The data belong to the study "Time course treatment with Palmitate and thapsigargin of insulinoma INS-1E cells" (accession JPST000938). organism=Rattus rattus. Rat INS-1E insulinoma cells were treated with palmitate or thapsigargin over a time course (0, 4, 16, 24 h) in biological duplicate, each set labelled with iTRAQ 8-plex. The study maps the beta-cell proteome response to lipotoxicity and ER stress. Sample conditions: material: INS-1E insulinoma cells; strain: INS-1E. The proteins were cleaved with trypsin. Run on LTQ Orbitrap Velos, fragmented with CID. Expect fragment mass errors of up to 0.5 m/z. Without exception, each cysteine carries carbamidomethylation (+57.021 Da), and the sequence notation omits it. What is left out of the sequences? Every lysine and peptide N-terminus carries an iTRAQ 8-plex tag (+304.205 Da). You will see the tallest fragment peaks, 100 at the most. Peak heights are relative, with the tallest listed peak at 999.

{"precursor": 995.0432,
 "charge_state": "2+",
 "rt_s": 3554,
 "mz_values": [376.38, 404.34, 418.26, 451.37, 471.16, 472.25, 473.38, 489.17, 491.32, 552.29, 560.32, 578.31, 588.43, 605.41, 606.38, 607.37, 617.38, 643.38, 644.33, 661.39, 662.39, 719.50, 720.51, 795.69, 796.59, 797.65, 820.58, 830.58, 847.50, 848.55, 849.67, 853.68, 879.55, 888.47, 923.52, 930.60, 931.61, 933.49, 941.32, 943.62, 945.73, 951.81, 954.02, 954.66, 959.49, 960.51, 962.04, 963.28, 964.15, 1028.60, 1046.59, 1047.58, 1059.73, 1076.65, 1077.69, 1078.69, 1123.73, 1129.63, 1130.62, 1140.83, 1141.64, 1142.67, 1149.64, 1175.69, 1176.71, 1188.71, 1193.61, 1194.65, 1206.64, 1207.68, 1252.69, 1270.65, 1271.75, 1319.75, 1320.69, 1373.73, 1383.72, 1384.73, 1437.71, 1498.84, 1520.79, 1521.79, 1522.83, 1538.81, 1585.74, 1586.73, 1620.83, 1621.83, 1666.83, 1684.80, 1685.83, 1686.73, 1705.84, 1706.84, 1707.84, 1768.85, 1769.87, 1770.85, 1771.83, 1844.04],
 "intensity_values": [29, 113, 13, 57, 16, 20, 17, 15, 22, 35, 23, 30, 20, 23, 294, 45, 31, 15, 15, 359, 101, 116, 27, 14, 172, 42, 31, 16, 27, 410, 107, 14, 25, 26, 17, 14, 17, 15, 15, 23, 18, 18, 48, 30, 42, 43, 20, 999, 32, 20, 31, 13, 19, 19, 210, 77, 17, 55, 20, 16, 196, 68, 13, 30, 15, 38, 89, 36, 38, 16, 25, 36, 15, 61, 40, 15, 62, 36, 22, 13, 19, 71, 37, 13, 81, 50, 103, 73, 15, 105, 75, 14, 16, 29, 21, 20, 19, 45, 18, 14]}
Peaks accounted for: 376.38 a(1), 404.34 b(1), 451.37 y(1), 491.32 b(2), 552.29 y(2), 578.31 a(3), 606.38 b(3), 607.37 b(3) 13C, 719.50 b(4), 720.51 b(4) 13C, 796.59 y(4), 797.65 y(4) 13C, 820.58 a(5), 848.55 b(5), 849.67 b(5) 13C, 943.62 y(5), 1028.60 b(7)-H2O, 1046.59 b(7), 1047.58 b(7) 13C, 1141.64 y(7), 1142.67 y(7) 13C, 1175.69 b(8)-H2O, 1176.71 b(8)-H2O 13C, 1193.61 b(8), 1194.65 b(8) 13C, 1252.69 y(8)-H2O, 1270.65 y(8), 1271.75 y(8) 13C, 1383.72 y(9), 1384.73 y(9) 13C, 1437.71 b(10), 1521.79 b(11)-NH3, 1522.83 b(11)-NH3 13C, 1538.81 b(11), 1585.74 y(11), 1586.73 y(11) 13C
Proposed sequence: VSDIEPTM(+15.99)PFTK
Probability: 99%
Other contenders: none found
Monoisotopic mass: 1988.0750 Da
Error: -1.6 ppm
Explained intensity: 43%
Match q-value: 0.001
Protein: Presequence protease, mitochondrial (Pitrm1, A0A0G2K6D5)
Protein positions: 561-572